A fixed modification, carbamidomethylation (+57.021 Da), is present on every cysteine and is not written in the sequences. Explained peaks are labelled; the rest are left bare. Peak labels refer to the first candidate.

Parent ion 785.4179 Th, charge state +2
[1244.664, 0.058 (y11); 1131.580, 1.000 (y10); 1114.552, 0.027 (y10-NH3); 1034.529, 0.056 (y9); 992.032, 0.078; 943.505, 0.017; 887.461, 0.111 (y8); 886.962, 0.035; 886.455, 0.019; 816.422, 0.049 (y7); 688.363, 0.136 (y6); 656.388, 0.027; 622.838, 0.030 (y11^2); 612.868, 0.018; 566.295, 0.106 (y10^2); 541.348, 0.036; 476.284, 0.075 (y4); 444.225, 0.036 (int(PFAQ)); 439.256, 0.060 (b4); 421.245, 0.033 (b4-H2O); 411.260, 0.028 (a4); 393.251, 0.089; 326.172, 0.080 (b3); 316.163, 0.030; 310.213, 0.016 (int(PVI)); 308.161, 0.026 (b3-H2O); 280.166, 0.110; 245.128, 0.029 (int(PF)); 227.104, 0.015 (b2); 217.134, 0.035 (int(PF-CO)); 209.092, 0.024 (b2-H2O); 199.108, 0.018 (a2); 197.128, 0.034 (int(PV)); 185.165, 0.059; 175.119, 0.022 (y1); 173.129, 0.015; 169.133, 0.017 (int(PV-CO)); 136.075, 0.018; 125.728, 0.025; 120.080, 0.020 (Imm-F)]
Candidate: EPVIPFAQPDSLTR
Reliability: 99%
Molecular formula: C71H112N18O22 | Intensity explained: 79% | Bonds covered: 9 of 13 | Source protein: Iron-sulfur cluster carrier protein (mrp, P9WJN7) | Protein positions: 105-118 | Neutral mass: 1568.821 Da

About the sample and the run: Taxon: Mycobacterium tuberculosis H37Rv. The peptides result from digestion with trypsin. Data acquired on Orbitrap Eclipse.